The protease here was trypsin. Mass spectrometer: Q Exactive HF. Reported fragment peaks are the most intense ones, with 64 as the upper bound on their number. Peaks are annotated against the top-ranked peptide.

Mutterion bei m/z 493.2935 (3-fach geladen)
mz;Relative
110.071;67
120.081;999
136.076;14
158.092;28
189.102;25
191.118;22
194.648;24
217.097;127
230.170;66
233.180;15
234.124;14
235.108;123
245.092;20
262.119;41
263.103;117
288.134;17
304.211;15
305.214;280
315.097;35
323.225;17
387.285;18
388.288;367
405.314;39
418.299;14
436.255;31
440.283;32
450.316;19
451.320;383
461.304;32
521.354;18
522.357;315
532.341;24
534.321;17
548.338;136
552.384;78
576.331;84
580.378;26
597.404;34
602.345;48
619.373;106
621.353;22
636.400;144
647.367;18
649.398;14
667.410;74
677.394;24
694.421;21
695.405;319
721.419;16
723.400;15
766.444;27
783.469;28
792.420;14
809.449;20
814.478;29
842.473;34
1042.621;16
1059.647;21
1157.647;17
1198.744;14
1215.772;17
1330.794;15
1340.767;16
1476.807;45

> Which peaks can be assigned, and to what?
imm(F) at 120.081, y1 at 451.320, b3 at 695.405, y2 at 522.357, tag ion at 305.214, y3 at 636.400, internal DK[TMTpro] at 548.338, a2 at 235.108, b2 at 263.103, y3-17 at 619.373, internal K[TMTpro]F-28 at 552.384, a3 at 667.410, internal FN at 262.119, b4 at 842.473, a4 at 814.478, y4 at 783.469, y4-17 at 766.444, internal K[TMTpro]F at 580.378, b3-18 at 677.394, internal K[TMTpro]FN at 694.421, internal DK[TMTpro]FN at 809.449, b2-18 at 245.092, y5 at 1215.772, y6 at 1330.794, y5-17 at 1198.744, internal FN-28 at 234.124

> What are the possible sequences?
1) FDK[TMTpro]FNAK[TMTpro]: 99%

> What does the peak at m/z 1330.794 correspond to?
m/z 1330.794: y6, the last 6 residues (DKFNAK), charge 1+.